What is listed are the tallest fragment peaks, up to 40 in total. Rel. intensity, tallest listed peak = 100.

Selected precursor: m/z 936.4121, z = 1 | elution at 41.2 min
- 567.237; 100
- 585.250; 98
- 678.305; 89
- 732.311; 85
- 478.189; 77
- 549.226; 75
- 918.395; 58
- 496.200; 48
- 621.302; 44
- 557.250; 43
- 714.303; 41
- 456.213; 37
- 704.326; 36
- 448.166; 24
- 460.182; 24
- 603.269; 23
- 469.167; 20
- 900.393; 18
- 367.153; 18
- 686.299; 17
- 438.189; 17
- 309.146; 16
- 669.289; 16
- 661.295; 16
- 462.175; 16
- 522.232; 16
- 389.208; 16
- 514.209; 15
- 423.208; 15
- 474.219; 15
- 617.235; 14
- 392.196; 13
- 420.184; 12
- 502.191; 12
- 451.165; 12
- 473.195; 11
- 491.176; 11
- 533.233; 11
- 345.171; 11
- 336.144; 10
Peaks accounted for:
423.208	y3 +AFW
621.302	y5 +PT
678.305	y6 +G
514.209	b5
585.250	b6 +A
732.311	b7 +F
603.269	y5-H2O
496.200	b5-H2O
567.237	b6-H2O
714.303	b7-H2O
557.250	a6
704.326	a7
918.395	prec-H2O
Possible identities:
#1 EEGPTAFW (near certain, 99%)
Elemental formula: C44H57N9O14
Calculated mass: 935.4025 Da
Error: +2.5 ppm
Matched intensity: 56%
Cleavages seen: 5 of 7
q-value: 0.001
Protein's organism: Homo sapiens
Observed mass: 935.405 Da

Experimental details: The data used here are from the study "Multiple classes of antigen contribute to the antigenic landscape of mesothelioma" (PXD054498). The sample is from Homo sapiens. The study maps the HLA class I immunopeptidome of mesothelioma to find candidate vaccine antigens such as cancer-testis antigens, endogenous retrovirus peptides and modified peptides. This deposit holds four pleural effusion cell samples, one per patient with epithelioid mesothelioma, each analysed once; there is no control group. Sample details: material: pleural effusion cells; clinical group: epithelioid malignant pleural mesothelioma; extract: HLA class I peptides (W6/32 immunoprecipitation). Enzyme: none (no digestion step). Instrument: Bruker Daltonics timsTOF series.